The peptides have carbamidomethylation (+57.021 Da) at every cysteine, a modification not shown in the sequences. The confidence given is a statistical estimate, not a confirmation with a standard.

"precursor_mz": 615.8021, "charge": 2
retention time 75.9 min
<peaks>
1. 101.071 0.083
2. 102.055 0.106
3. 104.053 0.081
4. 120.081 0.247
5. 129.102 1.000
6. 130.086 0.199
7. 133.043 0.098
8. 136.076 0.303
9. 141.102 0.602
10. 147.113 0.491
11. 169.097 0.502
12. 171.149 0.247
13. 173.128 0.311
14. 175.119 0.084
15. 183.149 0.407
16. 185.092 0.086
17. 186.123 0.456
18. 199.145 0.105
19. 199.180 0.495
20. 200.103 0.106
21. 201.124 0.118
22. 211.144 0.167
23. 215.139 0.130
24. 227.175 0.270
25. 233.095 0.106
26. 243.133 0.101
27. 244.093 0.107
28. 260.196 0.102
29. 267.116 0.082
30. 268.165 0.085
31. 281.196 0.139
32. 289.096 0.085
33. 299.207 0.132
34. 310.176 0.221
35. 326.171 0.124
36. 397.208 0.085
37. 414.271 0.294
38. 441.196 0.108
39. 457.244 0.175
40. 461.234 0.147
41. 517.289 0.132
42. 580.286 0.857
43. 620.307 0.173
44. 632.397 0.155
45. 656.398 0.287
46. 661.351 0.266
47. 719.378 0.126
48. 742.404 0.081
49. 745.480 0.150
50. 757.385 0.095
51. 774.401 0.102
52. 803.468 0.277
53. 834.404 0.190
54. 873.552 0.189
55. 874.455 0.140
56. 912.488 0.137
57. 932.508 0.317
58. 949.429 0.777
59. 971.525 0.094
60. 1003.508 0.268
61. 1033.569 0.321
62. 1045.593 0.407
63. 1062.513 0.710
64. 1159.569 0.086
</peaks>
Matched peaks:
* 147.113 = y1 +K
* 310.176 = y2 +Y
* 457.244 = y3 +F
* 620.307 = y4 +Y
* 719.378 = y5 +V
* 834.404 = y6 +D
* 949.429 = y7 +D
* 1062.513 = y8 +L
* 1159.569 = y9 +P
* 580.286 = y9(2+)
* 169.097 = b2 +AP
* 397.208 = b4 +LD
* 129.102 = y1-18
* 130.086 = y1-17
* 141.102 = a2
* 326.171 = internal PLD
* 441.196 = internal PLDD
* 120.081 = immonium F
* 136.076 = immonium Y
Likeliest peptide: APLDDVYFYK, confident
Modified residues: none
Observed mass: 1229.590 Da

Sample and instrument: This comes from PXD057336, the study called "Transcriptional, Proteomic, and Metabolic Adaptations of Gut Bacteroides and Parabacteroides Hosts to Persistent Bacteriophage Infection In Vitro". Digestion protease: trypsin. Which instrument and fragmentation? Orbitrap Exploris 480 and HCD.